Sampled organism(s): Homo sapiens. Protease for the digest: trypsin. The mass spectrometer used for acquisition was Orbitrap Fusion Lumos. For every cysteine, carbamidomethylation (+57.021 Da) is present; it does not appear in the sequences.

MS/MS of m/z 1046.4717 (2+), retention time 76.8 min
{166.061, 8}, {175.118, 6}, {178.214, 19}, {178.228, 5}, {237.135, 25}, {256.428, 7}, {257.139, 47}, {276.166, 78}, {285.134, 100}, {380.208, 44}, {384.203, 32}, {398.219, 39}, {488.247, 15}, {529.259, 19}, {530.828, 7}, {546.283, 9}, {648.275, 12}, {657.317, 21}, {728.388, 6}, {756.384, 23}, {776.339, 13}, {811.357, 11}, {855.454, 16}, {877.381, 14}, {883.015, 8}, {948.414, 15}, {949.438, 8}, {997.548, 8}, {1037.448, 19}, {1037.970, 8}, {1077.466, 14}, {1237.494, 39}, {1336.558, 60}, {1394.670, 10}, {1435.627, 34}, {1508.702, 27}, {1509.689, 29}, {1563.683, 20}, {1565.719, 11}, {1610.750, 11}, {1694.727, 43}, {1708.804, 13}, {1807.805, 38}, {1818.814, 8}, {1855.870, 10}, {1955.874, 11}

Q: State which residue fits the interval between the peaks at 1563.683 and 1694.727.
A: Gap of 131.044 observed, consistent with residue mass 131.040 for methionine (M).

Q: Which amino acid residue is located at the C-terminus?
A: R, that is, arginine.

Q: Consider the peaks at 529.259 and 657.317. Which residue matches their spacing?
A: Observed difference: 128.058. Matching residue: glutamine (Q). Residue mass: 128.059.

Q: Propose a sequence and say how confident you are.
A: HFIMQVVCEATQCPDTR (confident)

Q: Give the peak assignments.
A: 175.118 (y1), 276.166 (y2), 488.247 (y4), 648.275 (y5), 776.339 (y6), 877.381 (y7), 948.414 (y8), 1077.466 (y9), 1237.494 (y10), 1336.558 (y11), 1435.627 (y12), 1563.683 (y13), 1694.727 (y14), 1807.805 (y15), 285.134 (b2), 398.219 (b3), 529.259 (b4), 657.317 (b5), 756.384 (b6), 855.454 (b7), 380.208 (b3-H2O), 257.139 (a2), 728.388 (a6)

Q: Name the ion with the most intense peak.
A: The peak at m/z 285.134 is assigned to b2, which represents the first 2 residues (HF), charge 1+.

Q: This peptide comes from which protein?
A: Importin subunit beta-1 (KPNB1, Q14974), residues 216 to 232.

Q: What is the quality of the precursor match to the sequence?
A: Compared with the calculated m/z (1046.4741), the error amounts to -2.3 ppm.

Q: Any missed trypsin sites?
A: None.